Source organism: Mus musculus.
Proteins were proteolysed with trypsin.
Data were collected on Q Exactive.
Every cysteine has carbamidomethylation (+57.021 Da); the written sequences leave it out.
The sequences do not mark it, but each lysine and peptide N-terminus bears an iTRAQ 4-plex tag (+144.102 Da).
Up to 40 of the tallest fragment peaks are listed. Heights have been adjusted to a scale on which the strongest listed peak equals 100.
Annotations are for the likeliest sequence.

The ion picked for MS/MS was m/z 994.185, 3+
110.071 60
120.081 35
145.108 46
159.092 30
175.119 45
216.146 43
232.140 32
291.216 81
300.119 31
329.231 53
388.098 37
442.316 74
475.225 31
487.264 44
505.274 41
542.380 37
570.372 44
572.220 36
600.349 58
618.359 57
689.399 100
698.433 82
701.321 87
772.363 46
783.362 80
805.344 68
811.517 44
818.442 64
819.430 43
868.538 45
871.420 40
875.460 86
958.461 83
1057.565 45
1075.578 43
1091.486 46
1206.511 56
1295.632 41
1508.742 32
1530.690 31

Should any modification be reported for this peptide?
No, none.

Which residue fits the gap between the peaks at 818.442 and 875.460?
The match is glycine (G): gap 57.018, residue mass 57.021.

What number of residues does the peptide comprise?
Residues: 28.

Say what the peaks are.
b6: 689.399
y6: 701.321
b8: 875.460
y9: 958.461
b7: 818.442
Imm-H: 110.071
b5-H2O: 600.349
b5: 618.359
cleaved tag: 145.108
y7: 772.363
y1: 175.119
b10-H2O: 1057.565
b4-H2O: 487.264
b10: 1075.578
b4: 505.274
y12: 1295.632
y8: 871.420
y2: 232.140
internal SPD: 300.119
y4: 475.225

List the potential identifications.
#1 TATSLAEGLSLVVSPDSIHSVAPENEGR | high

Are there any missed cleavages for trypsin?
There are none.

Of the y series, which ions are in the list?
y1, y2, y4, y6, y7, y8, y9 and y12.

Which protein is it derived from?
Transmembrane protein 43 (Tmem43, Q9DBS1), residues 60 to 87.